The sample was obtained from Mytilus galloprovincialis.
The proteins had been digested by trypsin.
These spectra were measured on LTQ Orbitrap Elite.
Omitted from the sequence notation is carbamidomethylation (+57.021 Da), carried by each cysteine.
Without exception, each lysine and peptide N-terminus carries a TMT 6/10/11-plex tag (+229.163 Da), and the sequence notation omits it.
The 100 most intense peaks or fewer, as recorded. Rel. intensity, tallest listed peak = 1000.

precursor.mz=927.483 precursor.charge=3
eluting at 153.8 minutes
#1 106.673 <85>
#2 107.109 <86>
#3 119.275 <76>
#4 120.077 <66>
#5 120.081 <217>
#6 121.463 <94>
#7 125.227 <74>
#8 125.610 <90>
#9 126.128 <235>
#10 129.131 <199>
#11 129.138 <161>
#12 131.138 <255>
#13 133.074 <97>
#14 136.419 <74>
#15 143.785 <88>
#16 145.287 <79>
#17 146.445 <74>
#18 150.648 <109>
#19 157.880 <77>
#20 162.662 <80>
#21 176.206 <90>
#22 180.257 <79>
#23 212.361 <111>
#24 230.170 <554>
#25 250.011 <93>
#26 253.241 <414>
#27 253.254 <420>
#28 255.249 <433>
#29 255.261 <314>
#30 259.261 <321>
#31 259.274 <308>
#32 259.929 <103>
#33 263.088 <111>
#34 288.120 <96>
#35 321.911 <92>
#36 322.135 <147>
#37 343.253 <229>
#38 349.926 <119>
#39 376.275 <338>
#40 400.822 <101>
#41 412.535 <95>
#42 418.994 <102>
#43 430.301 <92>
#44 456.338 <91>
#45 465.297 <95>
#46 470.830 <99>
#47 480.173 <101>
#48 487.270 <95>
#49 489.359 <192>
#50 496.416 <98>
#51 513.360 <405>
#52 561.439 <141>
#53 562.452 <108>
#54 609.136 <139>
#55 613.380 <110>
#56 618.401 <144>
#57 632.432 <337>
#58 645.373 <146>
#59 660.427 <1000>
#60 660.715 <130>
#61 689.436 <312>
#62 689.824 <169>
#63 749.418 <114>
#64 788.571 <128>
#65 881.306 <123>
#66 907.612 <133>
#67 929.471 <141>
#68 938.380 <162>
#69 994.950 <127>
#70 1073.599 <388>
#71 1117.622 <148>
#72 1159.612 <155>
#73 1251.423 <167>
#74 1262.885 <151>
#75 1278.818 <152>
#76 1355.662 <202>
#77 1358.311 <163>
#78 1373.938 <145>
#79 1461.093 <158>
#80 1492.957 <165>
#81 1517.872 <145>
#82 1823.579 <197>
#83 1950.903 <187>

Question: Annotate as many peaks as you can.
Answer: y1 376.28 | y2 489.36 | y3 618.40 | y4 689.44 | y8 1073.60 | b1 343.25 | b2 456.34 | b3 513.36 | b4 660.43 | b8 1159.61 | a4 632.43 | internal GTE 288.12 | F immonium 120.08 | tag ion 230.17 | reporter ion 126.13 | reporter ion 129.13 | reporter ion 129.14 | reporter ion 131.14

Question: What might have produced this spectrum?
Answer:
1. ILGFPCNQFGSQEPGTEAEIK [99%]